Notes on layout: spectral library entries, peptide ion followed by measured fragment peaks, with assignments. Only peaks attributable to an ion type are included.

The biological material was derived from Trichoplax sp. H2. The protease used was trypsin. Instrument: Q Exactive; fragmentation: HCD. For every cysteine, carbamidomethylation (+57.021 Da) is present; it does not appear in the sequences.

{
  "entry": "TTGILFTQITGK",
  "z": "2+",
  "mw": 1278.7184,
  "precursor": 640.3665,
  "mz": [101.071, 120.081, 129.102, 130.086, 143.118, 147.112, 159.077, 171.111, 175.107, 185.091, 203.102, 204.134, 215.138, 242.112, 260.124, 305.181, 647.363, 794.432, 907.525, 1077.622],
  "height": [10, 100, 53, 45, 39, 40, 10, 11, 61, 31, 51, 11, 15, 58, 41, 28, 13, 50, 64, 33],
  "ann": ["imm(Q)", "imm(F)", "y(1)-H2O", "y(1)-NH3", "GI-CO internal", "y(1)", "TG internal", "GI internal", "a(2)", "b(2)-H2O", "b(2)", "y(2)", "IT internal", "b(3)-H2O", "b(3)", "y(3)", "y(6)", "y(7)", "y(8)", "y(10)"]
}
How sure: 99%